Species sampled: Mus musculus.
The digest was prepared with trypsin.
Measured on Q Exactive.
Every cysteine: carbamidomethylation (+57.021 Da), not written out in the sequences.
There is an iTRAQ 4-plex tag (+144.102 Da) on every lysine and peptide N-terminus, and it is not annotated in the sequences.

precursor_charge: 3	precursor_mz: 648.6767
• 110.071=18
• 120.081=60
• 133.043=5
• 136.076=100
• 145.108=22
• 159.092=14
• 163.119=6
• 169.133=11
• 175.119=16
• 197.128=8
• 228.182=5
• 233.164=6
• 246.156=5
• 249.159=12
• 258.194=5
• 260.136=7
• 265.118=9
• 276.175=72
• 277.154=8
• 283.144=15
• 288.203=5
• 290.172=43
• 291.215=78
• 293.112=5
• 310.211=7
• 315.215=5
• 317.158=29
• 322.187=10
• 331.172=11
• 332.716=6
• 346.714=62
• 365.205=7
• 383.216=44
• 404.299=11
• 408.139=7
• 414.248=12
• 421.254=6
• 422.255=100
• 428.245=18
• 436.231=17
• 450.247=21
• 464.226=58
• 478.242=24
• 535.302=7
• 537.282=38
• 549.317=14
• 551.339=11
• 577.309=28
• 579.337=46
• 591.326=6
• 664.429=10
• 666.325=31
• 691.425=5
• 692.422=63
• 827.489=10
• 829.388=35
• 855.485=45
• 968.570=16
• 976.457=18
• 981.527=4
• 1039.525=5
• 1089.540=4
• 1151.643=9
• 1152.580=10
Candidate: THPVLYLFYEDMK 0.99
Formula: C87[13C]6H138N18[15N]2O23S
Monoisotopic mass: 1943.0106 Da
Error: -1.2 ppm
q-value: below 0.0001
Measured neutral mass: 1943.008 Da
Order not fixed by the main ion series: P3-V4
Peak annotations: imm. H = 110.071 | imm. F = 120.081 | imm. Y = 136.076 | whole tag = 145.108 | int(PV-CO) = 169.133 | int(PV) = 197.128 | b1 = 246.156 | int(LY-CO) = 249.159 | y3-H2O++ = 260.136 | int(YE-CO) = 265.118 | int(LY) = 277.154 | b4++ = 290.172 | y1 = 291.215 | int(YE) = 293.112 | int(PVL) = 310.211 | b5++ = 346.714 | b2-H2O = 365.205 | b2 = 383.216 | int(YED) = 408.139 | y2 = 422.255 | b6++ = 428.245 | y3 = 537.282 | b8-H2O++ = 549.317 | a4 = 551.339 | b4 = 579.337 | a5 = 664.429 | y4 = 666.325 | b5 = 692.422 | a6 = 827.489 | y5 = 829.388 | b6 = 855.485 | b7 = 968.570 | y6 = 976.457 | y7 = 1089.540